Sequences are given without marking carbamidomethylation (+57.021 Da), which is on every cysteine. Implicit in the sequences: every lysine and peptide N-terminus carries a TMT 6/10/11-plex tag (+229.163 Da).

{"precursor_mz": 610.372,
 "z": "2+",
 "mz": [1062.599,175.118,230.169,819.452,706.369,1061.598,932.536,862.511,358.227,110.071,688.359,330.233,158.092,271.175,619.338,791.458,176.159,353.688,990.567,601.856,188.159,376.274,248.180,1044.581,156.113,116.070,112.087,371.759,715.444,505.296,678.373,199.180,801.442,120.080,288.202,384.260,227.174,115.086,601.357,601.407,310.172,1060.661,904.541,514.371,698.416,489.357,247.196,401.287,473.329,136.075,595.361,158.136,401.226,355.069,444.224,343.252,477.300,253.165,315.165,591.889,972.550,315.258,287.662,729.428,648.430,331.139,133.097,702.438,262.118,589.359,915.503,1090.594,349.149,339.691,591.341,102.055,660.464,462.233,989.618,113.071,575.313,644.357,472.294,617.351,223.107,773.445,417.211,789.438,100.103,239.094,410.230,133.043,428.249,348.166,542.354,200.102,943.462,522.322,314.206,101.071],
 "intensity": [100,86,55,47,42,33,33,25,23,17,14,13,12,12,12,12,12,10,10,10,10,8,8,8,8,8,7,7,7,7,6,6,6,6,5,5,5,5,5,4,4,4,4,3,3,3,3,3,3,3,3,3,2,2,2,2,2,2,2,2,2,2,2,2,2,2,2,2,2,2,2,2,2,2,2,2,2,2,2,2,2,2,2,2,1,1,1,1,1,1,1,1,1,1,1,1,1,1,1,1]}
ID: QFNSLLLR (confident)
Calculated monoisotopic mass: 1218.7287 Da
Cleavages seen: 7 of 7
Protein match: Small ribosomal subunit protein mS33 (NEMVEDRAFT_v1g215740, A7SQA5)
Residues: 53-60
Protein's organism: Nematostella vectensis
Order not shown by the fragments: none
Peak identities:
y(1)	175.118
intact tag	230.169
b(5)	819.452
b(4)	706.369
b(6)	932.536
y(7)	862.511
b(1)	358.227
b(4)-H2O	688.359
a(1)	330.233
y(1)-NH3	158.092
y(2)-NH3	271.175
b(3)	619.338
a(5)	791.458
precursor-NH3^2+	601.856
Imm-R-NH3	112.087
y(6)	715.444
b(2)	505.296
a(4)	678.373
internal LL-CO	199.180
b(5)-H2O	801.442
Imm-F	120.080
y(2)	288.202
y(3)-NH3	384.260
internal LL	227.174
y(5)	601.407
a(6)	904.541
y(4)	514.371
y(6)-NH3	698.416
y(3)	401.287
a(2)	477.300
internal NSL	315.165
internal FNS-H2O	331.139
internal FN	262.118
b(6)-NH3	915.503
internal FNS	349.149
a(3)	591.341
internal FNSL	462.233
internal NSLL	428.249
internal SLL	314.206
Imm-Q	101.071

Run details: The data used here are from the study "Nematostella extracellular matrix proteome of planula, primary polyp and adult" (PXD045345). The origin of the sample is Nematostella vectensis. Sample details: material: decellularized mesoglea (extracellular matrix). Proteolytic enzyme: trypsin. Measured on Q Exactive.